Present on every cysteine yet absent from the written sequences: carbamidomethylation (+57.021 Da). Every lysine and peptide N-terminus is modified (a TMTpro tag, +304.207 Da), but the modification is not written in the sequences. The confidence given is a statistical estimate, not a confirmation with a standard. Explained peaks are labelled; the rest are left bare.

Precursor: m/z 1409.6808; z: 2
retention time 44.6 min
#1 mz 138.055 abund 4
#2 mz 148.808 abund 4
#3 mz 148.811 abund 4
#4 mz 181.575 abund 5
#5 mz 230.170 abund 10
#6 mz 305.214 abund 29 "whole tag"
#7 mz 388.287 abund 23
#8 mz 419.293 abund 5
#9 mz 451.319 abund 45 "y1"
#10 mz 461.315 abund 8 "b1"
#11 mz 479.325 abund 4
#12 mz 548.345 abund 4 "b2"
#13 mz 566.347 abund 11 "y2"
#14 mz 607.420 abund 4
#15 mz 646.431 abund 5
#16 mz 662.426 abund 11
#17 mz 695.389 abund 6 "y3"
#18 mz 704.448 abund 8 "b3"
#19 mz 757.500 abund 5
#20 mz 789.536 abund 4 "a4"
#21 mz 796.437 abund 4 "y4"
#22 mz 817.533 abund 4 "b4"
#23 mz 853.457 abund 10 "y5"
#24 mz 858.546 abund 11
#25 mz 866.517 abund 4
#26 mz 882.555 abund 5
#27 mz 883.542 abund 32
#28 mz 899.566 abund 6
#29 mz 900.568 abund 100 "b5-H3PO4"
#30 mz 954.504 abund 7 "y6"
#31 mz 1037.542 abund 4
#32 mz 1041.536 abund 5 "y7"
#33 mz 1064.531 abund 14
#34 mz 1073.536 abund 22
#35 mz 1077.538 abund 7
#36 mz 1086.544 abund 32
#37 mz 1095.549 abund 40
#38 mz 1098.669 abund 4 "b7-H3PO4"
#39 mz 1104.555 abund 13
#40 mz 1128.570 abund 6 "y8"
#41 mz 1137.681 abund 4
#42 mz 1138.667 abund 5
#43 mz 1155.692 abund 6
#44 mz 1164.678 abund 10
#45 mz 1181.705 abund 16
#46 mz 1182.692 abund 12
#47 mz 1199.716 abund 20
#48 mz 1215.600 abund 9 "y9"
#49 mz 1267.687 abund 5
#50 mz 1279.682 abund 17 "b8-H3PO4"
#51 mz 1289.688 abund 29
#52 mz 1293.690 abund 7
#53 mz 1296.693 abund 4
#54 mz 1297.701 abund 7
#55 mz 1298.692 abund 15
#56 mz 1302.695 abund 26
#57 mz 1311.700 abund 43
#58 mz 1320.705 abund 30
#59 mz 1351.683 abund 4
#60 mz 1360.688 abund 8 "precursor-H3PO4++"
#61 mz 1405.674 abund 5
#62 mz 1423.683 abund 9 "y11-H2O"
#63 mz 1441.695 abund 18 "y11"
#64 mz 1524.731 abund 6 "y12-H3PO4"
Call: RSRLT(+79.97)PTT(+79.97)PESSSTGTEDK, 0.85; or RSRLTPT(+79.97)T(+79.97)PESSSTGTEDK, 0.10
Same sequence; the site is what is uncertain.
Calculated mass: 2817.3444 Da; Mass error: +0.9 ppm; Backbone bonds with an ion: 14 of 18

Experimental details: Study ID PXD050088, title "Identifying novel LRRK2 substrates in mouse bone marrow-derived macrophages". organism=Mus musculus. Experimental condition: material: bone marrow-derived macrophages. Protease: trypsin. Instrument = Orbitrap Eclipse; fragmentation = HCD.